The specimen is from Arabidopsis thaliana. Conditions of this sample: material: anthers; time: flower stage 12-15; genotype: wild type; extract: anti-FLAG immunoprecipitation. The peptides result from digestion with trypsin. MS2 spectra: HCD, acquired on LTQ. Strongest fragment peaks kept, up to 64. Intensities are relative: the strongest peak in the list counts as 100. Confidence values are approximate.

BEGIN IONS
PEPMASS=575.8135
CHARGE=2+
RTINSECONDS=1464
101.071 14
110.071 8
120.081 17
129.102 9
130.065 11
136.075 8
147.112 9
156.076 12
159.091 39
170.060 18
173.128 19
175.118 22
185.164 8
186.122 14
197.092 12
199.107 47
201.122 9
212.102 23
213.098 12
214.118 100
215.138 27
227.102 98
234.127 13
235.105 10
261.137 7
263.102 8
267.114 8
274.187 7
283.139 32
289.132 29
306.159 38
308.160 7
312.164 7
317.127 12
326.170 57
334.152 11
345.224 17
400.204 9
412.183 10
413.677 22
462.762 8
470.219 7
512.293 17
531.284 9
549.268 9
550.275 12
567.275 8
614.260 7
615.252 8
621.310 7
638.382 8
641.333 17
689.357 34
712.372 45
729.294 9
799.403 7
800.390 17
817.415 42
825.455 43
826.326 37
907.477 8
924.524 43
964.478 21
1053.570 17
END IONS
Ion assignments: 110.071 is immonium H, 175.118 is y1, 199.107 is a2, 227.102 is b2, 274.187 is y2, 308.160 is b3-H2O, 312.164 is y5-H2O²⁺, 326.170 is b3, 462.762 is y8²⁺, 512.293 is y4, 641.333 is y5, 712.372 is y6, 825.455 is y7, 924.524 is y8, 1053.570 is y9
Best hit: PEVIAEHTVR
P(correct): 99%
Elemental formula: C50H83N15O16; Matched intensity: 35%; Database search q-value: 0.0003; Specificity: one end was not made by the enzyme; Order not shown by the fragments: H7-T8